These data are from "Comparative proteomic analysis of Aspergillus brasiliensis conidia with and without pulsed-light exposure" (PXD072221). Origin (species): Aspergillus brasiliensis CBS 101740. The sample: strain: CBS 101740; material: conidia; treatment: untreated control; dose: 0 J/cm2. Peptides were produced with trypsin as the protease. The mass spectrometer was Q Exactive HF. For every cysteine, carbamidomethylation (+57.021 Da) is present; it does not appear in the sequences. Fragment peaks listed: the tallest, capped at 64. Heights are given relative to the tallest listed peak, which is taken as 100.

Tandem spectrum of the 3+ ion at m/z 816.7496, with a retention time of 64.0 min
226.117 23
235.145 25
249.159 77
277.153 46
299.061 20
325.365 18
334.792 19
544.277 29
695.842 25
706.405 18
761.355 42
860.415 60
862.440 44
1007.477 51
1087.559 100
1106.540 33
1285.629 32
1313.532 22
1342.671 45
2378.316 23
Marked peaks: y8 862.440 | y10 1087.559 | y10++ 544.277 | y12 1285.629 | y13 1342.671 | b7 761.355 | b8 860.415 | b9 1007.477 | b10 1106.540 | int PQ 226.117
Proposed peptide: KVEESGMVFVGPTPQTIESLGDK, 90%
Chemical formula: C107H174N26O37S
Matched intensity: 61%
Protein: Pyruvate carboxylase (ASPBRDRAFT_127560, A0A1L9UI34)
Location: 136-158
Species: Aspergillus brasiliensis